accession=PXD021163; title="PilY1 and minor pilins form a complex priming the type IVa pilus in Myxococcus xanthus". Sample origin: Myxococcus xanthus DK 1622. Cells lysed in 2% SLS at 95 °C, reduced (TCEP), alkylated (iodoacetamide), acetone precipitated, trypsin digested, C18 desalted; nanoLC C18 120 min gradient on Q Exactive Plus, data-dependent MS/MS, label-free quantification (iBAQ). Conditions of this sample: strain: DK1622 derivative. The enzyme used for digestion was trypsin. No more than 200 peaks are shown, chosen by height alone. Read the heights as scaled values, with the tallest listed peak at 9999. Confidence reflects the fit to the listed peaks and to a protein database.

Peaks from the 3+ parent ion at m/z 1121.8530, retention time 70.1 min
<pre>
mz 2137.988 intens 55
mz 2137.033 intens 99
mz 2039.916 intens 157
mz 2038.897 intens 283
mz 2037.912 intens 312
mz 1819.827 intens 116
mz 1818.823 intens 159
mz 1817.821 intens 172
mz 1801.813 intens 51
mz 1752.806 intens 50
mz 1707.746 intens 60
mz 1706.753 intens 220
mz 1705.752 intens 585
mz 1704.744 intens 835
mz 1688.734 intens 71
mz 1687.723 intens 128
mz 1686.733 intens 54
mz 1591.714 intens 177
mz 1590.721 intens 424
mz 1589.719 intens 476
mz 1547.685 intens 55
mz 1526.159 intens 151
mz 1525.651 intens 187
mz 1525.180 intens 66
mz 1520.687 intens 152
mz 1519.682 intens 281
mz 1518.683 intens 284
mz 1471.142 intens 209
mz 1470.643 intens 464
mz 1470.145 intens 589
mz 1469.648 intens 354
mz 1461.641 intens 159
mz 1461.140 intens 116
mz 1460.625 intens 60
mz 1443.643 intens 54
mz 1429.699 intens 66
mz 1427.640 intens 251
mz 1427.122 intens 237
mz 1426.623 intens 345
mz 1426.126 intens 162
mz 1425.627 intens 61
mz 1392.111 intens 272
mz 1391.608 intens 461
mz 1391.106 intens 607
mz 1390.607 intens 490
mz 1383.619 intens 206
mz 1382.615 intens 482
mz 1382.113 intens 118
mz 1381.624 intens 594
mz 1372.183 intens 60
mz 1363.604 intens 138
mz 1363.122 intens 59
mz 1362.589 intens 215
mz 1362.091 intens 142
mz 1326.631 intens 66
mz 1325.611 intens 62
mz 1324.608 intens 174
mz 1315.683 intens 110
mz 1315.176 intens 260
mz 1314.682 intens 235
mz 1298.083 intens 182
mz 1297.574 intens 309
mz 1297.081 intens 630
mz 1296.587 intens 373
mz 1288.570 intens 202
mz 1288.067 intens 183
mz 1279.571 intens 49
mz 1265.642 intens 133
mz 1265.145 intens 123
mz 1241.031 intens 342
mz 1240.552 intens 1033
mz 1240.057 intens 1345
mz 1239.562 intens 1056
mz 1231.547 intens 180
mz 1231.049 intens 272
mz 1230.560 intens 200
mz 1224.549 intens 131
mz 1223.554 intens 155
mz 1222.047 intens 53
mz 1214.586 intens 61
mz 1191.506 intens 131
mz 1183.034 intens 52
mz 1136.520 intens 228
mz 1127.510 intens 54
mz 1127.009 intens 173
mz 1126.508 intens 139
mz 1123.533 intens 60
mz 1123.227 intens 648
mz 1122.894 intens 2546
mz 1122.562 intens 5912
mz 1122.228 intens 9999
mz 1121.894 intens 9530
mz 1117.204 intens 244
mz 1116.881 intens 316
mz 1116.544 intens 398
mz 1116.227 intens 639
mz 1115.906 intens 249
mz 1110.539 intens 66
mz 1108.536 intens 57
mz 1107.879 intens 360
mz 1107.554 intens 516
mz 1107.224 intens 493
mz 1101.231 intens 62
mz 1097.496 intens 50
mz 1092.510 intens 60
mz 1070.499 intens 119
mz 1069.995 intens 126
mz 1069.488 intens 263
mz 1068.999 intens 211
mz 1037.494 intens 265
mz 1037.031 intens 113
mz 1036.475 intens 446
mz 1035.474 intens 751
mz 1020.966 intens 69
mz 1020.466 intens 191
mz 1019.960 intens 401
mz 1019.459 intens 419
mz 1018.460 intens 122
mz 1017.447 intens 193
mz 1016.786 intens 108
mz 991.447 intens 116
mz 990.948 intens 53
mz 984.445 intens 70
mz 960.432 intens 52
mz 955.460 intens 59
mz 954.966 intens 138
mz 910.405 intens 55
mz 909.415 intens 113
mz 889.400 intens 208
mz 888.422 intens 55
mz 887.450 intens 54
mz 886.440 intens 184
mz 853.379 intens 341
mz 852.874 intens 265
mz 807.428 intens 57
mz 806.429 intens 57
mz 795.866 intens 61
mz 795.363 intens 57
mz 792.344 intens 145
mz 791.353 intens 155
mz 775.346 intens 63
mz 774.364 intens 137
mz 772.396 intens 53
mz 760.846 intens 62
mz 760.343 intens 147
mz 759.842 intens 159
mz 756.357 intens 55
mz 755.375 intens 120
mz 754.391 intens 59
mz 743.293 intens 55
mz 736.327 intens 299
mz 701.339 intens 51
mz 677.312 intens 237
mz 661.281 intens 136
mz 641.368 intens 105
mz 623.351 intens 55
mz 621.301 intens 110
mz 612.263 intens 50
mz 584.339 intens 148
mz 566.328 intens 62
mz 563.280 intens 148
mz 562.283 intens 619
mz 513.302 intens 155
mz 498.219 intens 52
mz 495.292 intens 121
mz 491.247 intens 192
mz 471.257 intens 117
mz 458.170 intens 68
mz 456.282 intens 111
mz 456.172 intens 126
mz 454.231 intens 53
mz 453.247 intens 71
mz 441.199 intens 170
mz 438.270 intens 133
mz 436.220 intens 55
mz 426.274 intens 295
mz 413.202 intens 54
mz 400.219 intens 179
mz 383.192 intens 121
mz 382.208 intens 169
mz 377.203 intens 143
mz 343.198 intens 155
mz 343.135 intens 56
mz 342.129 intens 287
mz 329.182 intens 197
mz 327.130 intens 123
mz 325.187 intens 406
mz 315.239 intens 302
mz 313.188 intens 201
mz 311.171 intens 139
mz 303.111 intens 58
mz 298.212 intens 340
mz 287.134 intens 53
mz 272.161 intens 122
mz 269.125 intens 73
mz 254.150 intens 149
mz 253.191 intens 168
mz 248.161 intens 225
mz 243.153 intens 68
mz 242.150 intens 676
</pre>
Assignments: y(23)++ M+1 at 1240.057, y(23)++ at 1239.562, y(23)++ M+2 at 1240.552, y(16) at 1704.744, y(9) at 1035.474, int LQ at 242.150, y(24)++ M+1 at 1297.081, y(5) at 562.283, y(26)++ M+1 at 1391.106, y(13) at 1381.624, y(28)++ M+1 at 1470.145, y(16) M+1 at 1705.752, y(26)++ at 1390.607, y(15) at 1589.719, y(28)++ M+2 at 1470.643, y(26)++ M+2 at 1391.608, y(9) M+1 at 1036.475, y(15) M+1 at 1590.721, y(19)++ at 1019.459, y(19)++ M+1 at 1019.960, y(24)++ at 1296.587, y(28)++ at 1469.648, y(27)++ M+1 at 1426.623, y(16)++ M+1 at 853.379, b(3) at 298.212, y(19) at 2037.912, y(24)++ M+2 at 1297.574, b(4) at 426.274, int PED at 342.129, y(14) at 1518.683, y(14) M+1 at 1519.682, y(26)++ M+3 at 1392.111, y(16)++ at 852.874, y(27)++ M+2 at 1427.122, y(6) at 677.312, y(10) at 1136.520, y(2) at 248.161, y(16) M+2 at 1706.753, y(25)++ M+1 at 1362.589, y(20)++ at 1068.999, y(28)++ M+3 at 1471.142, y(24)-NH3++ M+1 at 1288.570, int ALQ at 313.188, y(23)-H2O++ at 1230.560, int LQS at 329.182, y(4) at 491.247, y(19)++ M+2 at 1020.466, b(9) at 886.440, y(24)-NH3++ at 1288.067, y(24)++ M+3 at 1298.083, int ALQS at 400.219, y(15) M+2 at 1591.714, y(12) at 1324.608, y(21)++ M+1 at 1127.009, y(17) at 1817.821, int PEDV at 441.199, y(27)++ at 1426.126, y(14)++ at 759.842, y(17) M+1 at 1818.823, b(5) at 513.302, y(11) at 1223.554, y(7) at 791.353, y(14) M+2 at 1520.687, b(6) at 584.339, y(14)++ M+1 at 760.343, y(3) at 377.203, y(25)++ at 1362.091, y(21)++ at 1126.508, int LQS-H2O at 311.171, int PEDVGY at 661.281, y(11) M+1 at 1224.549, y(16)-NH3 at 1687.723, int NPED at 456.172, b(5)-H2O at 495.292, b(8)-NH3 at 755.375, y(18)++ M+1 at 991.447, y(17) M+2 at 1819.827, y(17)++ at 909.415, b(7) at 641.368, int QSA-H2O at 269.125, y(16)-NH3 M+1 at 1688.734, y(19)++ M+3 at 1020.966, int LQ M+1 at 243.153, b(13) at 1326.631, b(6)-H2O at 566.328, y(14)++ M+2 at 760.846, y(12) M+1 at 1325.611, y(15)++ M+1 at 795.866, y(16) M+3 at 1707.746, y(28)-H2O++ at 1460.625, b(8)-H2O at 754.391, int GMN at 303.111, y(15)++ at 795.363, int PED M+1 at 343.135, b(7)-H2O at 623.351, b(9) M+1 at 887.450, y(21)++ M+2 at 1127.510, y(16)-H2O at 1686.733, b(8) at 772.396, y(18)++ at 990.948, int QSA at 287.134, int PEDVG at 498.219
Potential peptides:
  LALQSAGMNPEDVGYIN(+0.98)AHGTSTPFNDANETK [very likely, 95%]
Modifications: deamidation on N17
Theoretical neutral mass: 3362.5361 Da
Precursor mass error: +0.3 ppm
Bond coverage: 26 of 31
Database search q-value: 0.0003
Protein match: 3-oxoacyl-[acyl-carrier-protein] synthase 2 (fabF, Q1D343)
Organism: Myxococcus xanthus
Observed mass: 3362.537 Da
Stretches of unproven order: L1-L3, P10-E11, P24-F25, T31-K32